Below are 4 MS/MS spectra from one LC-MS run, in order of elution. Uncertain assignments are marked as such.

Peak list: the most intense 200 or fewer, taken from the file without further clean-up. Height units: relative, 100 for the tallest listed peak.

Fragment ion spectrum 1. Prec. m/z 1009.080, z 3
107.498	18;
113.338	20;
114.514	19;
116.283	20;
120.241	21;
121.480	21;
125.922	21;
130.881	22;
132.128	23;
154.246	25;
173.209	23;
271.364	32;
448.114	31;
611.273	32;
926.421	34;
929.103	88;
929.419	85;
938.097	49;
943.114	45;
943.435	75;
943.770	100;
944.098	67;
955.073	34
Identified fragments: none made
Sequences that fit: not identified

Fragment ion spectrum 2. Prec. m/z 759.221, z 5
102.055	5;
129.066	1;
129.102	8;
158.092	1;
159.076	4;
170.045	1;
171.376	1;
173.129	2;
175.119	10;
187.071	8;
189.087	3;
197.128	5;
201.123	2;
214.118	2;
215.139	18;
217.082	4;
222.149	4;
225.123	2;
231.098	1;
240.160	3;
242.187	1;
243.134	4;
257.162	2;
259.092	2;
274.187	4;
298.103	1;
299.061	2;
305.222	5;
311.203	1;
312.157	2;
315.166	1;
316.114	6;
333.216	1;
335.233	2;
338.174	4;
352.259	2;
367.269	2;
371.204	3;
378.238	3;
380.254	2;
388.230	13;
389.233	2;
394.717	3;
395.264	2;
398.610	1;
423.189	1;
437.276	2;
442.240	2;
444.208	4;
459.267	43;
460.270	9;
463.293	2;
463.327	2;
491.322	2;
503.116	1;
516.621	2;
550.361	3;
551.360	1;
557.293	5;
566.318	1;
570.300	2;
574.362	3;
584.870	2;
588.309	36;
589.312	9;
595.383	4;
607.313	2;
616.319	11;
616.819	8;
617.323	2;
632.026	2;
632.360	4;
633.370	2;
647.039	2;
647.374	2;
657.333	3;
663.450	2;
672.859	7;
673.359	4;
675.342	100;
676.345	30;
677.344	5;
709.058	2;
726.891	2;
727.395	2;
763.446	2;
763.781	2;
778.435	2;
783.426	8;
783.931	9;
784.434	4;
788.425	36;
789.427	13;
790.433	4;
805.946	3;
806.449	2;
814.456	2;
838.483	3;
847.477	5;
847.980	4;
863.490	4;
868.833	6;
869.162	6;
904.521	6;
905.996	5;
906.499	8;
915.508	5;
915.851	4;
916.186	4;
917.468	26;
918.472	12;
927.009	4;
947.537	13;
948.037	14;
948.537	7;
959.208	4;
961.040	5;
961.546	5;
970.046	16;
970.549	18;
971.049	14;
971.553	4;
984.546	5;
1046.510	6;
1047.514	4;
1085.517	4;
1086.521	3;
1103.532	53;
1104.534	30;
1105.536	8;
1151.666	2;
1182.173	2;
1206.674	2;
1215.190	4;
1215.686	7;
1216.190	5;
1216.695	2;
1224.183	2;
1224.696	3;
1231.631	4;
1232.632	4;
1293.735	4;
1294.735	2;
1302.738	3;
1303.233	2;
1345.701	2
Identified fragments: none made
Sequences that fit: none found

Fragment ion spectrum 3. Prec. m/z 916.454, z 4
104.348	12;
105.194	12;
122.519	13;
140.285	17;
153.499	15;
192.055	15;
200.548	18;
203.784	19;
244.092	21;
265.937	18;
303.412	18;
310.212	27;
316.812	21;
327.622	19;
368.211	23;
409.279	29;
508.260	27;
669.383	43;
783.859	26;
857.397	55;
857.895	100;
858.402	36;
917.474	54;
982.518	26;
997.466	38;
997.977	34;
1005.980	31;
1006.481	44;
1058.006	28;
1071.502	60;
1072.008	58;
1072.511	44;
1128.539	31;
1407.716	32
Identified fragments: none made
Sequences that fit: no reliable match

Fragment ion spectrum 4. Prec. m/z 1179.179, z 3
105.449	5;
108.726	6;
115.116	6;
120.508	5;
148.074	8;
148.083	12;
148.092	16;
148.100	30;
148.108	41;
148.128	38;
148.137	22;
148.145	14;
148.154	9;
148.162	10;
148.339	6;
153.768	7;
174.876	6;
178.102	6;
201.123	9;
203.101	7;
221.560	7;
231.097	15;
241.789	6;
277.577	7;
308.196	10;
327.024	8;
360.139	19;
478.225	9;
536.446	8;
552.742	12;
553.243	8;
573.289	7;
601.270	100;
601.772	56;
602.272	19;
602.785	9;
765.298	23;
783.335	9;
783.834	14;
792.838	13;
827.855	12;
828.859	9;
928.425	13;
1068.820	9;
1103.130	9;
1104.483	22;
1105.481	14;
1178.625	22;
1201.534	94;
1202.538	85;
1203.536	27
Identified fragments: [(308.196, "internal PPL"), (360.139, "internal TEE"), (478.225, "y4"), (552.742, "y10(2+)"), (553.243, "y10(2+) isotope"), (601.270, "y11(2+)"), (601.772, "y11(2+) isotope"), (602.272, "y11(2+) 2nd isotope"), (765.298, "y7"), (1104.483, "y10"), (1105.481, "y10 isotope"), (1201.534, "y11"), (1202.538, "y11 isotope"), (1203.536, "y11 2nd isotope")]
Sequences that fit: {"LGLGTDEDDPTADDTSAAVTEEMPPLEGDDDTSR": 0.60, "something unlisted": 0.40}

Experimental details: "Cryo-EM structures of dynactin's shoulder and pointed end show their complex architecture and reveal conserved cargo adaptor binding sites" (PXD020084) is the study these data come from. Derived from Homo sapiens. Conditions of this sample: run type: fraction series; material: purified dynactin complex from brain; treatment: BS3 crosslinking; dose: 1.5 mM BS3; time: 2 hours crosslinking at 4 °C; extract: peptide size exclusion crosslink enrichment; fraction: SEC fraction 9. The digestion used trypsin. Instrument of acquisition: Orbitrap Fusion Lumos.